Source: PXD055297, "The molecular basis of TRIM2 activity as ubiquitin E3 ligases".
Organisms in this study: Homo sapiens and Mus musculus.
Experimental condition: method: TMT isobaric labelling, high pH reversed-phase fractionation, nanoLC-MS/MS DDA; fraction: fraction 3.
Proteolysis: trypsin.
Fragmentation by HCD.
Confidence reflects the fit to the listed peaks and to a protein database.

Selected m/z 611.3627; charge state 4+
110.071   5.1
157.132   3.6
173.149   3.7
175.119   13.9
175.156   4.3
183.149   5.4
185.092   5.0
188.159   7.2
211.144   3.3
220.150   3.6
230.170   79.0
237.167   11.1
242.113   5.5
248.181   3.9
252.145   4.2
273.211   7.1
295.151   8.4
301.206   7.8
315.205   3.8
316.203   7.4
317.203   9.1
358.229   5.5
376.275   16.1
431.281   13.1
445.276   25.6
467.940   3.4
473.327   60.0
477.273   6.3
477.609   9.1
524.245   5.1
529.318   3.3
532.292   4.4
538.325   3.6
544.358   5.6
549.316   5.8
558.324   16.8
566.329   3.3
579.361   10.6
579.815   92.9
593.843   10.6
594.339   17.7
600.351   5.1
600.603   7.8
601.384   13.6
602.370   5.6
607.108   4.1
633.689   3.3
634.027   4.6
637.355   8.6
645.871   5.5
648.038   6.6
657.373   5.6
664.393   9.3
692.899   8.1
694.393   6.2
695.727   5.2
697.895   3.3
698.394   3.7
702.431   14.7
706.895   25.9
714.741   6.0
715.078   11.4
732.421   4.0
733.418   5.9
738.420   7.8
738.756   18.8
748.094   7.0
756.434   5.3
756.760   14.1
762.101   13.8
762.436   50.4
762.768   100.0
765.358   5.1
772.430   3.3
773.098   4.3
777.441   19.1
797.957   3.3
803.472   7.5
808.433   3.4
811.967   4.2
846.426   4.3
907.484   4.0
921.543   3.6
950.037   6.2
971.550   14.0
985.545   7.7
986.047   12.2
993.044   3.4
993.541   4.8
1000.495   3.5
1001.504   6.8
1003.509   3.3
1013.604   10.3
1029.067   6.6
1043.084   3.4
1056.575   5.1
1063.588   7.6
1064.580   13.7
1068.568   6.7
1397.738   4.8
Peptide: [+229.1629]-AGSSK[+229.1629]PEASRPLTTGAPK[+229.1629]
How sure: firm, 99%
Monoisotopic mass: 2441.4211 Da | Mass error: +0.3 ppm | Explained intensity: 42% | Bond coverage: 14 of 17 | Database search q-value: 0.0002 | Protein match: NADH dehydrogenase (Ubiquinone) flavoprotein 3 (Ndufv3, Q91WP8) | Protein's organism: Mus musculus
Peak annotations: {"230.170": "cleaved tag", "473.327": "y2", "706.895": "b10-NH3^2", "445.276": "b5^2", "777.441": "y13^2", "558.324": "b7^2", "376.275": "y1", "702.431": "y5", "601.384": "y4", "986.047": "b16^2 M+1", "715.078": "y17^3 M+1", "237.167": "y2^2", "593.843": "b8^2", "1013.604": "y8", "664.393": "y11^2", "477.609": "b10^3 M+1", "637.355": "b9^2", "301.206": "b1", "985.545": "b16^2", "803.472": "y6", "273.211": "a1", "477.273": "b10^3", "950.037": "b15^2", "714.741": "y17^3", "549.316": "b7-H2O^2", "657.373": "b16^3", "544.358": "y3", "358.229": "b2", "695.727": "y16^3", "634.027": "b15^3 M+1", "532.292": "b4", "811.967": "b12-NH3^2", "607.108": "p-NH3^4", "921.543": "b14^2", "1043.084": "y16^2", "633.689": "b15^3"}